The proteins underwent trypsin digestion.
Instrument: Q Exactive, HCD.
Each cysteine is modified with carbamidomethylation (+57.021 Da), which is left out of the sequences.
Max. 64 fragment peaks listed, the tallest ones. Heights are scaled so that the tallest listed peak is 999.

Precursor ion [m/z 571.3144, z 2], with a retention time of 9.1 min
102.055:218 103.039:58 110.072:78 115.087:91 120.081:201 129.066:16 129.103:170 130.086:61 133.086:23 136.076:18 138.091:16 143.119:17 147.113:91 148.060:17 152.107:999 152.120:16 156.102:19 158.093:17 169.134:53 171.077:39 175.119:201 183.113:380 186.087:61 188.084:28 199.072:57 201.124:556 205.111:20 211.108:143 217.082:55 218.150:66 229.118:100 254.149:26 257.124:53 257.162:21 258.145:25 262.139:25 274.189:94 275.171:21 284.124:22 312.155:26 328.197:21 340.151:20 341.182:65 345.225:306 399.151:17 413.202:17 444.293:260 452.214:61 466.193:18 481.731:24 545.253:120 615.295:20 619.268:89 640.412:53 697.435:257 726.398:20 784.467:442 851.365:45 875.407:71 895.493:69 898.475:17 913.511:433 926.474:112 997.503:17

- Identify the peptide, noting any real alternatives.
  {"EVESGK(+68.03)VAVR": 0.99}

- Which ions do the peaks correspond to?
  a2 201.124
y7 784.467
y8 913.511
y3 345.225
y4 444.293
y6 697.435
a1 102.055
y1 175.119
b2-H2O 211.108
b2 229.118
y2 274.189
y8-H2O 895.493
internal-SGK(+68.03) 341.182
internal-ES-H2O 199.072
internal-ES 217.082
y5 640.412
internal-GK(+68.03) 254.149
y3-NH3 328.197
y2-NH3 257.162
b3-H2O 340.151
y1-NH3 158.093